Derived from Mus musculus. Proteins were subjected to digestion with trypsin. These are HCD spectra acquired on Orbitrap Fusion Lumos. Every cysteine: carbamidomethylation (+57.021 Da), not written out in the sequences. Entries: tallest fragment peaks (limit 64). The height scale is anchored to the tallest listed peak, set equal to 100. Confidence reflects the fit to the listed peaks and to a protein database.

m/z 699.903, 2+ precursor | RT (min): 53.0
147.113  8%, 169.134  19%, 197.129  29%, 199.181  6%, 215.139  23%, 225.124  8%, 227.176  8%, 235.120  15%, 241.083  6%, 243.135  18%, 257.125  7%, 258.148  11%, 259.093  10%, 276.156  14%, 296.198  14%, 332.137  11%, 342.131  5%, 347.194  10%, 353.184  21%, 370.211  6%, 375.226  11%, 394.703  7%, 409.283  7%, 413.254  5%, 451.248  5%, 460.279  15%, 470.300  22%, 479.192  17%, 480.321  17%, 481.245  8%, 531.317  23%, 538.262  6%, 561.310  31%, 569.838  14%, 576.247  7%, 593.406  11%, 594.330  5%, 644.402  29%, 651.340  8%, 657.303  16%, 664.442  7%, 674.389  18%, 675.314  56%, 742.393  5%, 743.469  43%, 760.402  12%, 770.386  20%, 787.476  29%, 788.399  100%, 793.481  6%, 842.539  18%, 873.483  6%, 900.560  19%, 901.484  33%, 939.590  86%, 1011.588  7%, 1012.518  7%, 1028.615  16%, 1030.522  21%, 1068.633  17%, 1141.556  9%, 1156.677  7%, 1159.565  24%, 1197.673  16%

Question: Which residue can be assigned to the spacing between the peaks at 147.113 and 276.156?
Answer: Between the peaks lies a gap of 129.043, matching glutamate (E), for which the residue mass is 129.043.

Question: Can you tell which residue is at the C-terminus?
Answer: K (lysine).

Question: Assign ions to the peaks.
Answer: y4 = 561.310; y6 = 787.476; a2 = 215.139; b3-18 = 353.184; y7 = 900.560; b2 = 243.135; y5 = 674.389; y8 = 1028.615; y2 = 276.156; y9-18^2 = 569.838; y3 = 375.226; y2-18 = 258.148; b4-18 = 481.245; b2-18 = 225.124; y1 = 147.113; y9 = 1156.677; y8-17 = 1011.588; internal LQQ = 370.211; internal LIW = 413.254; b5-18 = 594.330

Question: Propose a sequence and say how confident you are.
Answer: ELQQILIWVEK
Posterior probability: 99%
Close rivals: n/a
Probable second peptide in the scan: HPDEPVLLEEPVVLALAEK (3+), giving b2 = 235.120; y3 = 347.194; y4 = 460.279; b4 = 479.192; y5 = 531.317; b5 = 576.247; y6 = 644.402; b6 = 675.314; y7 = 743.469; b7 = 788.399; y8 = 842.539; b8 = 901.484; y9 = 939.590; b9 = 1030.522; y10 = 1068.633; b10 = 1159.565; y11 = 1197.673